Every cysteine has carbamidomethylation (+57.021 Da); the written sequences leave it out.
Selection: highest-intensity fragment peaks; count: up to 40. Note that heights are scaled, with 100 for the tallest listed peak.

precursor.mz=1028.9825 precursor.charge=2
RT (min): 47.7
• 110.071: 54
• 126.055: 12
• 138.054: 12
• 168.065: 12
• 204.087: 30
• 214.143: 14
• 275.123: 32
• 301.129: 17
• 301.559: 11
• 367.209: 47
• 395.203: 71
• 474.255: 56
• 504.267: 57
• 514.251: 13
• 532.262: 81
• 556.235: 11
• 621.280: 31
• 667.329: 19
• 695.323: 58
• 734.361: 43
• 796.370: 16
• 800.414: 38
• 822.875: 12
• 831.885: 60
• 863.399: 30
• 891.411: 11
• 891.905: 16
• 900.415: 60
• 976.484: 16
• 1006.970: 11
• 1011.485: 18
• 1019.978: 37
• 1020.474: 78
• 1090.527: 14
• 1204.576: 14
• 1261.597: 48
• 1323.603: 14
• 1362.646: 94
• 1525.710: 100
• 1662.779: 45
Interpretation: TGVHHYTGNNIELGTACGR [0.99]
Precursor mass error: -2.0 ppm; Matched intensity: 84%; Cleavages seen: 11 of 18; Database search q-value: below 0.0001; Precursor neutral mass: 2055.950 Da; Order not shown by the fragments: T1-V3, G14-R19
Assignments: 110.07 imm. H; 275.12 int HH; 301.13 int HY; 367.21 a4; 395.20 b4; 504.27 a5; 514.25 b5-H2O; 532.26 b5; 621.28 y6; 667.33 a6; 695.32 b6; 734.36 y7; 796.37 b7; 822.88 y15-H2O++; 831.89 y15++; 863.40 y8; 891.41 y16-H2O++; 891.91 y16-NH3++; 900.42 y16++; 976.48 y9; 1019.98 p-H2O++; 1020.47 p-NH3++; 1090.53 y10; 1204.58 y11; 1261.60 y12; 1323.60 b12; 1362.65 y13; 1525.71 y14; 1662.78 y15

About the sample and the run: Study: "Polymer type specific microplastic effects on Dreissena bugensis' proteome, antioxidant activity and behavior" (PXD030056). Sample: Dreissena rostriformis bugensis. The sample: material: digestive gland. Digest: trypsin. The instrument in this experiment was Q Exactive HF-X.